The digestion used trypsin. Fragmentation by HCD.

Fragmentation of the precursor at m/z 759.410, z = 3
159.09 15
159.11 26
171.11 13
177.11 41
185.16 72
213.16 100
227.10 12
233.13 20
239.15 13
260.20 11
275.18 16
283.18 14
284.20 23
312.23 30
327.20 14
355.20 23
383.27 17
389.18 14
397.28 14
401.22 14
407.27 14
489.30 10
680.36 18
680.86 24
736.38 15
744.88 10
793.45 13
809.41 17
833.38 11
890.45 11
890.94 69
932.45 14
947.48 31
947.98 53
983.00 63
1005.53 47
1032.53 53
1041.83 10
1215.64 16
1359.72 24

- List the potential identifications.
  {"VLVALYEEPEKPN(+0.98)SALDFLK": "99%"}

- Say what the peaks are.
  VA internal (171.11) | a2+ (185.16) | b2+ (213.16) | EP internal (227.10) | y2+ (260.20) | LVA internal (284.20) | b3+ (312.23) | PEK internal (355.20) | b4+ (383.27) | LVAL internal (397.28) | y3+ (407.27) | y12++ (680.36) | y12++ isotope (680.86) | y13++ (744.88) | y7+ (793.45) | y14++ (809.41) | y15++ (890.94) | y16++ (947.48) | y16++ isotope (947.98) | y17++ (983.00) | y9+ (1005.53) | y18++ (1032.53) | y12+ (1359.72)

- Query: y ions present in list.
  y2, y3, y7, y9, y12, y13, y14, y15, y16, y17 and y18.

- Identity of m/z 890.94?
  m/z 890.94 = y15++; the last 15 residues (YEEPEKPNSALDFLK), charge 2+.